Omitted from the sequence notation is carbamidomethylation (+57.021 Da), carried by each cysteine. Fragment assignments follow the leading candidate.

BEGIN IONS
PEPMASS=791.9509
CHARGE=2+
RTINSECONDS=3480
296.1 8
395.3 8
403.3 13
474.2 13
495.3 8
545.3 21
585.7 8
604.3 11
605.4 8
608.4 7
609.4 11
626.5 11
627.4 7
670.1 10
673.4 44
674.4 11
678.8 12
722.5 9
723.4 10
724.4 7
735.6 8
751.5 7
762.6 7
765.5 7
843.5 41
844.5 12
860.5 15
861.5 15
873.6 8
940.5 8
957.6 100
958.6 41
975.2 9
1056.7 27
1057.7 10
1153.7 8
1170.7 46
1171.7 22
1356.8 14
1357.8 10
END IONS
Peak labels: 296.1 = b3-H2O | 395.3 = b4-H2O | 403.3 = y3 | 474.2 = y4 | 545.3 = y5 | 608.4 = b6-H2O | 609.4 = b6-NH3 | 626.5 = b6 | 670.1 = y13-H2O 2+ | 673.4 = y6 | 674.4 = y6 13C | 722.5 = b7-H2O | 723.4 = b7-NH3 | 735.6 = y14 2+ | 843.5 = y8 | 844.5 = y8 13C | 940.5 = y9-NH3 | 957.6 = y9 | 958.6 = y9 13C | 1056.7 = y10 | 1057.7 = y10 13C | 1153.7 = y11-NH3 | 1170.7 = y11 | 1171.7 = y11 13C | 1356.8 = y13 | 1357.8 = y13 13C
Candidate: IISVNVNGIQAAVER
Assignment confidence: 0.99
Modified residues: none
Formula: C68H119N21O22
Precursor mass error: +2.1 ppm
Measured neutral mass: 1581.887 Da
Order taken from the database: S3-V4, G8-I9, V13-R15

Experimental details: Protein digestion was performed with trypsin. Fragment tolerance: 0.5 m/z.